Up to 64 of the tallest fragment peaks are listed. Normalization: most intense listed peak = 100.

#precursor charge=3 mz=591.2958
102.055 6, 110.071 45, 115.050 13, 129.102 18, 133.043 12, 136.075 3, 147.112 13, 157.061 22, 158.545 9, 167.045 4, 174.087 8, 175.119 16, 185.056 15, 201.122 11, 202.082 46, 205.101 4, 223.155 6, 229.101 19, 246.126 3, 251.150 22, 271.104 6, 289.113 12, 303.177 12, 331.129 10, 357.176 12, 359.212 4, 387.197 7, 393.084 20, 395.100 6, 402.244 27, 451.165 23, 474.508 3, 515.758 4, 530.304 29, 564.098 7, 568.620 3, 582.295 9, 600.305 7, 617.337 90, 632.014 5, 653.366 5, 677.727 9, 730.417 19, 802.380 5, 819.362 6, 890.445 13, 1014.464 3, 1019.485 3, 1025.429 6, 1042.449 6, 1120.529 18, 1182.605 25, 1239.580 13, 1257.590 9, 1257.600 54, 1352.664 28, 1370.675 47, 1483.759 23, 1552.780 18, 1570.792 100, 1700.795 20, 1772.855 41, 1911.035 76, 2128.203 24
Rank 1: SNSLIHTEC[Carbamidomethyl]LSQVQR - 0.99
Modifications: carbamidomethylation on C9; Molecular formula: C72H122N24O26S; Calculated monoisotopic mass: 1770.8683 Da; Precursor mass error: -1.5 ppm; Cleavages seen: 13 of 14; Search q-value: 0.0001; Source protein: Origin recognition complex subunit 4 (ORC4, O43929); Protein positions: 8-22; Organism: Homo sapiens; Precursor neutral mass: 1770.866 Da; Residues whose order the peaks leave open: S1-N2
Assignments: 175.119 is y1, 303.177 is y2, 402.244 is y3, 530.304 is y4, 617.337 is y5, 730.417 is y6, 890.445 is y7, 1019.485 is y8, 1120.529 is y9, 1257.600 is y10, 1370.675 is y11, 1483.759 is y12, 1570.792 is y13, 202.082 is b2, 289.113 is b3, 1042.449 is b9, 600.305 is y5-NH3, 1239.580 is y10-H2O, 1352.664 is y11-H2O, 1552.780 is y13-H2O, 185.056 is b2-NH3, 271.104 is b3-H2O, 1025.429 is b9-NH3, 174.087 is a2, 1014.464 is a9, 201.122 is int(SL), 223.155 is int(IH-CO), 251.150 is int(IH), 102.055 is immonium E, 110.071 is immonium H, 133.043 is immonium C(cam)

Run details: Organism of origin: Homo sapiens. Conditions of this sample: strain: HCT116; material: cells; treatment: DSP crosslinking; extract: immunoprecipitation, on-bead tryptic digest. Proteolysis was carried out with trypsin. Spectra were acquired on Q Exactive Plus. Peaks come from MaxQuant's processed lists, in which most multiply charged fragments are given as 1+.